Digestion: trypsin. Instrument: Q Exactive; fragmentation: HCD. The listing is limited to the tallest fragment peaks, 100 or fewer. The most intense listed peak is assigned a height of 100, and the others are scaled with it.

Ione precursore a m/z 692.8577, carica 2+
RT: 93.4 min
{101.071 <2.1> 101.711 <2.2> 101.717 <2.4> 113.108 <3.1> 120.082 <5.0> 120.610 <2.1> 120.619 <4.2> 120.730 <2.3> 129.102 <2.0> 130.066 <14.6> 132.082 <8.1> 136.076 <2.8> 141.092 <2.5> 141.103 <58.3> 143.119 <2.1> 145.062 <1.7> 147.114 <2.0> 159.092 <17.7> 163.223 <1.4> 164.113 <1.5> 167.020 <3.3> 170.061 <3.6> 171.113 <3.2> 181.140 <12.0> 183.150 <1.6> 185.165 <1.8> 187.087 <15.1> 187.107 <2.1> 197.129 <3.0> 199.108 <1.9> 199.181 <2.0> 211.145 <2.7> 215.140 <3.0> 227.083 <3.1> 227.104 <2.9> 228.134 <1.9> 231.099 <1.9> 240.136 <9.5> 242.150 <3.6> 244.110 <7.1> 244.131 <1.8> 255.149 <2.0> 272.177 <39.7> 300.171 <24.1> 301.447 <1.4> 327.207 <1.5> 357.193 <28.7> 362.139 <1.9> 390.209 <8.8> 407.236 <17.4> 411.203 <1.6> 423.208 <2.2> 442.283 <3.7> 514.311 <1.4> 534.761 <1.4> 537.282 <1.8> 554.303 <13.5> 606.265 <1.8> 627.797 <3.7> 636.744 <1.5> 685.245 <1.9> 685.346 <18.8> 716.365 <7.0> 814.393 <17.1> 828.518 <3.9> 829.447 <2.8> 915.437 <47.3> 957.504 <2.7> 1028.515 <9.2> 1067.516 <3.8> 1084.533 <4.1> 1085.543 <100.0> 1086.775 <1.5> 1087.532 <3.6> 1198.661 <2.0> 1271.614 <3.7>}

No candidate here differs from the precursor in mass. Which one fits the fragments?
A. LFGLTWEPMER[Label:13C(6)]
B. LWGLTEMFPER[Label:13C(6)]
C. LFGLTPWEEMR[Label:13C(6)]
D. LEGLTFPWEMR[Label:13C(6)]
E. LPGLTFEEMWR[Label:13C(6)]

B - LWGLTEMFPER[Label:13C(6)].

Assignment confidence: high
Matched peaks:
Imm-F: 120.082
internal-GL-CO: 143.119
Imm-W: 159.092
y1-NH3: 164.113
internal-GL: 171.113
y1: 181.140
internal-LT-H2O: 197.129
internal-PE-CO: 199.108
internal-LT: 215.140
internal-PE: 227.104
internal-TE: 231.099
internal-WG: 244.110
a2: 272.177
b2: 300.171
b3: 357.193
internal-TEM: 362.139
y3-NH3: 390.209
y3: 407.236
y9-NH3²⁺: 534.761
y4-NH3: 537.282
y4: 554.303
y10-NH3²⁺: 627.797
y5: 685.346
y6: 814.393
y7: 915.437
y8: 1028.515
y9: 1085.543
y10: 1271.614